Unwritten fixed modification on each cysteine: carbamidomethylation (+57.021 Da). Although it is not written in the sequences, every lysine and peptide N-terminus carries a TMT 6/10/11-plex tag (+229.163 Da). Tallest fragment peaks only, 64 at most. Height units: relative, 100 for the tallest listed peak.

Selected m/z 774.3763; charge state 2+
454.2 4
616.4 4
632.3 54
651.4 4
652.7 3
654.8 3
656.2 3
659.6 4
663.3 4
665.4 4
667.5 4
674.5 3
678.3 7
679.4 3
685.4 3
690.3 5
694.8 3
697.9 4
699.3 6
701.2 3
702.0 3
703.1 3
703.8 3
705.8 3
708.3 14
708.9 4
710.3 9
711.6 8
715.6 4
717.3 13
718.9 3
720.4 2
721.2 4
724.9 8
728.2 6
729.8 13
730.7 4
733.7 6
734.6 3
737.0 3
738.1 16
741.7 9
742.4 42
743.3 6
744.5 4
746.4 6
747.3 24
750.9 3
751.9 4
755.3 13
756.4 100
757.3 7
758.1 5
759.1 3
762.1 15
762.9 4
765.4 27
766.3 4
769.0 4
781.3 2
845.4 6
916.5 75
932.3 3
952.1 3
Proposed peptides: no peptide assigned
Observed mass: 1546.738 Da

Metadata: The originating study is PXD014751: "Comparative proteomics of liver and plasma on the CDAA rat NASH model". Material from Rattus norvegicus was analysed. Recorded for this sample: strain: Han Wistar (RjHan:WI); time: 12 weeks on diet; diet: CDAA and CSAA animals mixed in one TMT plex. The protease here was trypsin. Instrument used: Orbitrap Fusion Lumos. Fragmentation used: CID. Low-resolution MS/MS; allow 0.5 m/z on fragment masses.